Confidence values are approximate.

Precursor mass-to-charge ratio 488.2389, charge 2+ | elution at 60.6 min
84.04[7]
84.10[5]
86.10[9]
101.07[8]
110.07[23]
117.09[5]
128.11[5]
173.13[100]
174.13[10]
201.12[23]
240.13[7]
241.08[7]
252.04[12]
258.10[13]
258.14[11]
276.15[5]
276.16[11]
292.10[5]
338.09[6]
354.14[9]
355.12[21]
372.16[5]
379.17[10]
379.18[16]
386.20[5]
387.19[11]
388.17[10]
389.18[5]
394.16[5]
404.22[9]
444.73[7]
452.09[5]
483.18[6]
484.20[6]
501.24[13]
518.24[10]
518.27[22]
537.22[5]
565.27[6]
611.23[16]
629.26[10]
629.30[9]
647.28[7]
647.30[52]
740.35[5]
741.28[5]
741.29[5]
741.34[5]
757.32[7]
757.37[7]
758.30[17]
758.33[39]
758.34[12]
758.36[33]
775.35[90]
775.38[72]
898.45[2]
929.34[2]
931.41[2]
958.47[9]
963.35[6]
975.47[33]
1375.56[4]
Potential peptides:
1. SLQENQEK, probability 0.99
PTMs: none; Elemental formula: C39H66N12O17; Theoretical neutral mass: 974.4669 Da; Precursor error: -3.7 ppm; Explained intensity: 48%; Bonds covered: 6 of 7; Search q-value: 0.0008; Protein match: Trigger factor (tig, A0A1A9HC71); Residues: 336-343; Taxon: Helicobacter pylori; Neutral mass: 974.463 Da; Residues the ladder does not order: E7-K8
Peaks accounted for: 173.13 = a2; 775.35 = y6; 647.30 = y5; 758.33 = y6-NH3; 201.12 = b2; 518.27 = y4; 379.18 = y6-H2O^2+; 501.24 = y4-NH3; 258.14 = y2-H2O; 276.16 = y2; 387.19 = y3-NH3; 404.22 = y3; 629.30 = y5-H2O; 101.07 = immonium Q; 444.73 = y7^2+; 84.04 = immonium E-H2O; 372.16 = int. QEN; 386.20 = y3-H2O

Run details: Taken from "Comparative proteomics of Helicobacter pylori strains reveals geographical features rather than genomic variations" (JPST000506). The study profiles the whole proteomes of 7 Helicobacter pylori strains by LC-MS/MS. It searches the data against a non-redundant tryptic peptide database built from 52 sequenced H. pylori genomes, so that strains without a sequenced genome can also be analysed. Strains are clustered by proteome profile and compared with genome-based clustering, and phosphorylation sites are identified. The sample: organism: Helicobacter pylori. Protease used: trypsin.